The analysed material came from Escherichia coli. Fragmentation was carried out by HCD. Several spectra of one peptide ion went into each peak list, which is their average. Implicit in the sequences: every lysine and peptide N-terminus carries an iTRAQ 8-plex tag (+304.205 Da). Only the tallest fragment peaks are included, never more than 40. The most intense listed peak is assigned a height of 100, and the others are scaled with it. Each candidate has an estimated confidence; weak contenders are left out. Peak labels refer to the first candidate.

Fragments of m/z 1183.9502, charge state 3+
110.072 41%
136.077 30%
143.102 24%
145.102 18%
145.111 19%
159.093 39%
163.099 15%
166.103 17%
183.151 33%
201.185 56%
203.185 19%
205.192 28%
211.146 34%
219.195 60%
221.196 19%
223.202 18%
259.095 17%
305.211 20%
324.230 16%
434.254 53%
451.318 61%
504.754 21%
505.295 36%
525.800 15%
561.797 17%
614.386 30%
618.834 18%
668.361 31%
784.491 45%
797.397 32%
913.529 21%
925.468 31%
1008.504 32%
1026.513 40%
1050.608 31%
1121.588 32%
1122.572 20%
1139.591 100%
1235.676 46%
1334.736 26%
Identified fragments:
y1: 451.318
y2: 614.386
y4: 784.491
y5: 913.529
y6: 1050.608
y6++: 525.800
y8: 1235.676
y9: 1334.736
b1: 434.254
b2: 505.295
b3: 668.361
b4: 797.397
b5: 925.468
b6: 1026.513
b7: 1139.591
b6-H2O: 1008.504
b7-H2O: 1121.588
b7-NH3: 1122.572
int(LP-CO): 183.151
int(LP): 211.146
int(LPL): 324.230
Imm-H: 110.072
Imm-Y: 136.077
Imm-W: 159.093
cleaved tag: 305.211
ID: EAYEQTLPLLSEYSTWVGQHEGLYK [0.99]
Calculated mass: 3548.8289 Da
Matched intensity: 71%
Bond coverage: 14 of 24
Stretches of unproven order: P8-W16, G18-Q19, G22-L23